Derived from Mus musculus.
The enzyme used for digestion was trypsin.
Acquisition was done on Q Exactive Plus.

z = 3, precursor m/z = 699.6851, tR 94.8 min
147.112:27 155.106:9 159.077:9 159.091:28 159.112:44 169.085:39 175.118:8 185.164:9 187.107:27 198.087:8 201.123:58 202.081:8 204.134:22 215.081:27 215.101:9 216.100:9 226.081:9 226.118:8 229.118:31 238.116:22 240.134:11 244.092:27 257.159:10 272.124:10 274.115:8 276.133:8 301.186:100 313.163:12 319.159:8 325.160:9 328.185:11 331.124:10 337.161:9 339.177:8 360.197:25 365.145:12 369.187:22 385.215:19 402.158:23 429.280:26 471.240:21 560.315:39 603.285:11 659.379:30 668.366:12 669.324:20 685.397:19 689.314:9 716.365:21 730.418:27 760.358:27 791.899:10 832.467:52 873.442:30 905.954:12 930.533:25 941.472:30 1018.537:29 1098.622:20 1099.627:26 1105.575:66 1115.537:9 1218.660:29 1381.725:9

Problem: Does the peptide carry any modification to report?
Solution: Modifications to report: none.

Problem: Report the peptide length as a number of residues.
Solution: Its length is 18 residues.

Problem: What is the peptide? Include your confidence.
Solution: ASQDINSYLSWFQQKPGK 99%

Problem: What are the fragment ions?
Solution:
y3: 301.186
y9: 1105.575
y7: 832.467
y8: 1018.537
y10: 1218.660
imm. W: 159.091
y1: 147.112
y2-NH3: 187.107
y4: 429.280
b4: 402.158
y2: 204.134
y6: 685.397
QQK internal: 385.215
NSY internal: 365.145
y6-NH3: 668.366
y15^2: 905.954
SQD internal: 331.124
y13^2: 791.899
y11: 1381.725
b2: 159.077

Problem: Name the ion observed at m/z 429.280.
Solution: m/z 429.280 is identified as y4, representing the last 4 residues (KPGK), charge 1+.

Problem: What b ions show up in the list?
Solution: b2 and b4.